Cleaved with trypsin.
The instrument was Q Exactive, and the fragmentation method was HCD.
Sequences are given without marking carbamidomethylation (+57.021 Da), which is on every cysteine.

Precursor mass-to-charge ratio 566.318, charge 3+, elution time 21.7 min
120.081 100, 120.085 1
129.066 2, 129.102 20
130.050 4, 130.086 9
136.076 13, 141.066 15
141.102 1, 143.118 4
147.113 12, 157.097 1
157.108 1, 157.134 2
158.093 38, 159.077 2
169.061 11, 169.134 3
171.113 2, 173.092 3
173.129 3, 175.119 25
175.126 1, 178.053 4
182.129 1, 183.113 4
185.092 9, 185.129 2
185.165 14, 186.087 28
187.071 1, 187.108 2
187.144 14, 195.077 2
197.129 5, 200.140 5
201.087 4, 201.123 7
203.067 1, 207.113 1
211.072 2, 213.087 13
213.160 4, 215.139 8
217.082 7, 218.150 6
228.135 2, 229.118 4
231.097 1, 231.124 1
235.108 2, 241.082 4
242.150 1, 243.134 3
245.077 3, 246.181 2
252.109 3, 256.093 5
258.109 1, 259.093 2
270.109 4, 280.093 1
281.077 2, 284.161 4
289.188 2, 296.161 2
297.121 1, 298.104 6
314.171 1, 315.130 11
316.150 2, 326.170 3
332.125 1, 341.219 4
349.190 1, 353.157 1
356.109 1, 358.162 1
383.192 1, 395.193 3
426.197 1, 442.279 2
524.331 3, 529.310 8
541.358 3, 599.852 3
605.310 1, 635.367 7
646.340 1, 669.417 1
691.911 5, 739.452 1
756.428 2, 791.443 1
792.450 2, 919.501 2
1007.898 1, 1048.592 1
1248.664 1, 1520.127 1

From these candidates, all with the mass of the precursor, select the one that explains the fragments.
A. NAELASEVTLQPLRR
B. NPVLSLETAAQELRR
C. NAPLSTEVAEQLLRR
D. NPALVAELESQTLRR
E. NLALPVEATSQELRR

It's A: NAELASEVTLQPLRR. Count the b and y ions that match: 10 for A, 1 for B, 3 for C, 1 for D and 2 for E.

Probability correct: 99%
Peak annotations: {"157.108": "y1-H2O", "158.093": "a2", "169.061": "b2-NH3", "175.119": "y1", "186.087": "b2", "296.161": "internal-AEL-H2O", "297.121": "b3-H2O", "298.104": "b3-NH3", "314.171": "internal-AEL", "315.130": "b3", "316.150": "internal-SEV", "442.279": "y7++", "524.331": "y4-NH3", "541.358": "y4", "599.852": "y10++", "635.367": "y11++", "669.417": "y5", "691.911": "y12++", "756.428": "y13++"}